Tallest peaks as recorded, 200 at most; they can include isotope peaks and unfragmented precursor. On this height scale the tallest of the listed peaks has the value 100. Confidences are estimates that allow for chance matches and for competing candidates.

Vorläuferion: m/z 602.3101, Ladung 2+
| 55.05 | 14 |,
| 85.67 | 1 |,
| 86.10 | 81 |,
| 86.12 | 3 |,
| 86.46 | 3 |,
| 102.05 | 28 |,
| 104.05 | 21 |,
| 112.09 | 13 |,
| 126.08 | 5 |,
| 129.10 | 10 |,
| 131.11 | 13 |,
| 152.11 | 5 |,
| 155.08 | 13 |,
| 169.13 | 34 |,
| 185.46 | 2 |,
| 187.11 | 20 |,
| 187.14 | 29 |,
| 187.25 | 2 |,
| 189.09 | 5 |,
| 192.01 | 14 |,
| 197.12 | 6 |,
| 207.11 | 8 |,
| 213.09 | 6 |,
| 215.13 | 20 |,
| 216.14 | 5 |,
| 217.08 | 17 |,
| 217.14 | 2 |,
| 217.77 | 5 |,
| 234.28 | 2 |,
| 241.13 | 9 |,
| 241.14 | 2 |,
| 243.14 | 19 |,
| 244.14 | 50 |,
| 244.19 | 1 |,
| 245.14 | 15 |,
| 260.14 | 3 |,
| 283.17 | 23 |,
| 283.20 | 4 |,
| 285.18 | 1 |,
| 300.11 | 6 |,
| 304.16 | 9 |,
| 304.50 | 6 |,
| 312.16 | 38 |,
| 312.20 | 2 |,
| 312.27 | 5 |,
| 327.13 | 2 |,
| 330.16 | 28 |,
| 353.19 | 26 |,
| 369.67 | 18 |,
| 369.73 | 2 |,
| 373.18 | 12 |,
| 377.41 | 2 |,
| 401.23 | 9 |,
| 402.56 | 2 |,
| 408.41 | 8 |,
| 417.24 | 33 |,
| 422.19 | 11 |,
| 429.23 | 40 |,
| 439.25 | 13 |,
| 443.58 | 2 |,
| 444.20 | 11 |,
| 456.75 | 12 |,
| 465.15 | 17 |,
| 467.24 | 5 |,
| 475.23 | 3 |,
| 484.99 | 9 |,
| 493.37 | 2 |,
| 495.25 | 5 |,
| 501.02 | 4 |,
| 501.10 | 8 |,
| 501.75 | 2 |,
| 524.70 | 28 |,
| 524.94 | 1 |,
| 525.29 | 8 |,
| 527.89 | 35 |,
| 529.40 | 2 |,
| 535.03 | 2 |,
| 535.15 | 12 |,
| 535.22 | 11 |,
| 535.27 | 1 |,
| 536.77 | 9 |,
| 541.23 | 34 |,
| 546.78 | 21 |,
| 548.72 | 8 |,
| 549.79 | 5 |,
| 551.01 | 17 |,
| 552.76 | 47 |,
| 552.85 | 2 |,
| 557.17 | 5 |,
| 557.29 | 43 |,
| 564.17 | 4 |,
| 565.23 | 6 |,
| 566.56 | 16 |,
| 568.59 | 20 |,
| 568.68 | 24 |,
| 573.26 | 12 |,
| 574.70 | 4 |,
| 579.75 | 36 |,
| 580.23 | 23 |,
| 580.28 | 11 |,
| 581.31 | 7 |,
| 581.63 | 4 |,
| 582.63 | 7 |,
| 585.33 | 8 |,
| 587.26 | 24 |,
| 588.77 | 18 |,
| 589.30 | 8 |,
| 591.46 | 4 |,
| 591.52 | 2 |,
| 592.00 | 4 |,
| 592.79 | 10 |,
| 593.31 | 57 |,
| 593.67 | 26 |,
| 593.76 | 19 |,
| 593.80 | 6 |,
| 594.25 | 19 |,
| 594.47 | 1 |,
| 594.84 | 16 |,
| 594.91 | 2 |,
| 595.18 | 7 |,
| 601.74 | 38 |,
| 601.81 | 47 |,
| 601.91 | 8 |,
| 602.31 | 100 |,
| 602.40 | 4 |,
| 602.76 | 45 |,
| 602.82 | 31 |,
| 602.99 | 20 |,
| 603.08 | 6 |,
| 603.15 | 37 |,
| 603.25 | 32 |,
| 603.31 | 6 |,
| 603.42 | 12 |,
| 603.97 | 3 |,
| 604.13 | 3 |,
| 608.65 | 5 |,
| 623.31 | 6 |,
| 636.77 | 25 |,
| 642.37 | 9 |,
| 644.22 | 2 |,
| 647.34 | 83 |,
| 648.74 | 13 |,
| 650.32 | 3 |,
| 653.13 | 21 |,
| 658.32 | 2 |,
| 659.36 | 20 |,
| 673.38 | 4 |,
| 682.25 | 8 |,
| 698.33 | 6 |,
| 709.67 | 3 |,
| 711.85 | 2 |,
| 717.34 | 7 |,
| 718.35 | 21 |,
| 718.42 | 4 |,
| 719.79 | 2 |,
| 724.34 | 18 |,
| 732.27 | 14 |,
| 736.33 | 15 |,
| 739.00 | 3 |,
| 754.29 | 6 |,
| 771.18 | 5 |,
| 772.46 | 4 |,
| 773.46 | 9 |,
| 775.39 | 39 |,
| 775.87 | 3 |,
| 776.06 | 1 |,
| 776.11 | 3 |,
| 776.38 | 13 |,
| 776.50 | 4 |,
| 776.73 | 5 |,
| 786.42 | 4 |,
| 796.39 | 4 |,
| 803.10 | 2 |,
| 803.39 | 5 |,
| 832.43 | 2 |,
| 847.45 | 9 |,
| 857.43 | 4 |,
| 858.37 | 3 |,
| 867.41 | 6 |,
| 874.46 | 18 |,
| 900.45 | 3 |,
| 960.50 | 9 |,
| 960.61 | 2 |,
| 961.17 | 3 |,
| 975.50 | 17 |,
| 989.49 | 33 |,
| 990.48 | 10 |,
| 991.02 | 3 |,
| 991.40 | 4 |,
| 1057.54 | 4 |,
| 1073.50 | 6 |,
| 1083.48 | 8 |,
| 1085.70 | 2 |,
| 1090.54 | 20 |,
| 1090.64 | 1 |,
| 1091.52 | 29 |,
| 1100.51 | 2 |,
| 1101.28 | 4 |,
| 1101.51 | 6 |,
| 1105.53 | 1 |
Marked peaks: y2 +ER (304.16), y3 +I (417.24), y5 +TE (647.34), y6 +Q (775.39), y7 +V (874.46), y8 +D (989.49), y8²⁺ (495.25), y9 +T (1090.54), b3 +LTD (330.16), b4 +V (429.23), b5 +Q (557.29), b8 +TEI (900.45), y7-NH3 (857.43), y9-NH3 (1073.50), y9-H2O²⁺ (536.77), b3-H2O (312.16), a2 (187.14), p-H2O²⁺ (593.31), immonium L/I (86.10), immonium E (102.05), immonium R-NH3 (112.09)
Possible sequences:
1) LTDVQTEIER 90%
Modifications: none
Theoretical neutral mass: 1202.6143 Da
Precursor mass error: -7.2 ppm
Explained intensity: 24%
Cleavages seen: 7 of 9
Source protein: DUF4349 domain-containing protein (HFX_1668, I3R564)
Position in protein: 188-197
Protein's organism: Haloferax mediterranei
Residues whose order the peaks leave open: T6-E7, E9-R10

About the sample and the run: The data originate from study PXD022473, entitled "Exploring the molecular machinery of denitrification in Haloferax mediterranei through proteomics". Sample origin: Haloferax mediterranei ATCC 33500. Conditions of this sample: strain: R-4 (ATCC 33500); material: membrane fraction (detergent micelles); genotype: wild type; treatment: anaerobic with 50 mM nitrate (denitrifying); time: 6 days anaerobic incubation; medium: 20% salt water with 0.5% yeast extract; extract: Triton X-100 solubilised membrane proteins; method: reversed-phase peptide LC, positive ESI QTOF, Auto MS/MS. Proteolysis was carried out with trypsin. The spectra were recorded with CID fragmentation.